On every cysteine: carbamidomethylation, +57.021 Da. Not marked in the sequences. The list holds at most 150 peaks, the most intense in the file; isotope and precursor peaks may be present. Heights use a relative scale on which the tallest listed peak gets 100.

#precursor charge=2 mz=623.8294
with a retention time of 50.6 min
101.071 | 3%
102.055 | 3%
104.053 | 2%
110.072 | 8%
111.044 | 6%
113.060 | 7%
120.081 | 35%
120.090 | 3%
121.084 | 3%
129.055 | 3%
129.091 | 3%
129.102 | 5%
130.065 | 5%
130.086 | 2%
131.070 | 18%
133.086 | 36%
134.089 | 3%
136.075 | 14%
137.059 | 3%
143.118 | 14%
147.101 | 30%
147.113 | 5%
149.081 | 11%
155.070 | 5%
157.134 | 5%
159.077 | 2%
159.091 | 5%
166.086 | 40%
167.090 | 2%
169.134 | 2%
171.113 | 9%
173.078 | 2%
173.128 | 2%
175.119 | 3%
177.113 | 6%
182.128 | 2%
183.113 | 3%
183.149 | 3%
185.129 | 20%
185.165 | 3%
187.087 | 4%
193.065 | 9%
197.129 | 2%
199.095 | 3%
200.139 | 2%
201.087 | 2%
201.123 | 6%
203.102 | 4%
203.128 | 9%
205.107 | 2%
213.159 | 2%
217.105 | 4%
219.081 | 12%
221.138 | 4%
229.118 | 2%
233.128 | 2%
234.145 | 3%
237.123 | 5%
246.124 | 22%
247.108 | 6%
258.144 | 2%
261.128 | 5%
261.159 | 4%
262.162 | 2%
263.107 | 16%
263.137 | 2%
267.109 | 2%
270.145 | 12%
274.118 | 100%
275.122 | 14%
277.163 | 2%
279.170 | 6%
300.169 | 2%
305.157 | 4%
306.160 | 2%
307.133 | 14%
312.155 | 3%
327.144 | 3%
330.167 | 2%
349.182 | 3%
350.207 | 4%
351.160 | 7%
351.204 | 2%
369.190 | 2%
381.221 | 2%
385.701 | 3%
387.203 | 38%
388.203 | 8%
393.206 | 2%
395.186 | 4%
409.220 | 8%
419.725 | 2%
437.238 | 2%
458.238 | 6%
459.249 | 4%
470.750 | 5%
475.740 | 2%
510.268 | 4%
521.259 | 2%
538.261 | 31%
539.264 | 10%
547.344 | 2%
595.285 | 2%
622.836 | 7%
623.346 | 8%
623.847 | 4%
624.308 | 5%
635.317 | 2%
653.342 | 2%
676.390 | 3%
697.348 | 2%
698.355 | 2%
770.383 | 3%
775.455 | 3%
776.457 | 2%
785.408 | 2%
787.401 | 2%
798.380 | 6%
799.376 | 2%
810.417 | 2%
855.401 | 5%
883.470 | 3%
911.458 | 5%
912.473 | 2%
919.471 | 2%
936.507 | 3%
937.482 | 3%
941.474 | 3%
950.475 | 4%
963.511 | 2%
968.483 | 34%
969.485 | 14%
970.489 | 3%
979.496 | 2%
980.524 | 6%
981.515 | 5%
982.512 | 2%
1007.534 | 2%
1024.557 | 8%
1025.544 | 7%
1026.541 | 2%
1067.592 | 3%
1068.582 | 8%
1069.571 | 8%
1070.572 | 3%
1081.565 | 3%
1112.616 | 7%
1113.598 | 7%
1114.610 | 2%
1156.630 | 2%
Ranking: {"SALHEPYLGIF": "98%"}
PTMs: none
Formula: C60H87N13O16
Calculated monoisotopic mass: 1245.6394 Da
Matched intensity: 25%
Observed mass: 1245.644 Da
Specificity: one end was not made by the enzyme
Annotation: 102.055 (immonium E), 110.072 (immonium H), 120.081 (immonium F), 121.084 (immonium F isotope), 136.075 (immonium Y), 159.077 (b2), 166.086 (y1), 167.090 (y1 isotope), 261.159 (y2-H2O), 262.162 (y2-H2O isotope), 279.170 (y2), 381.221 (a4), 409.220 (b4), 475.740 (b9-H2O++), 510.268 (a5), 538.261 (b5), 539.264 (b5 isotope), 635.317 (b6), 770.383 (a7), 798.380 (b7), 883.470 (a8), 911.458 (b8), 950.475 (b9-H2O), 968.483 (b9), 969.485 (b9 isotope), 970.489 (b9 2nd isotope), 1081.565 (b10)

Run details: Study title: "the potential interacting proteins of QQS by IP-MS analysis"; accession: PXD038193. This sample is of Arabidopsis thaliana origin. Conditions of this sample: material: anthers; time: flower stage 12-15; genotype: QQS overexpression (35S:QQS-GFP); extract: anti-GFP immunoprecipitation. Digestion enzyme: trypsin. Instrument used: LTQ. Fragmentation used: HCD.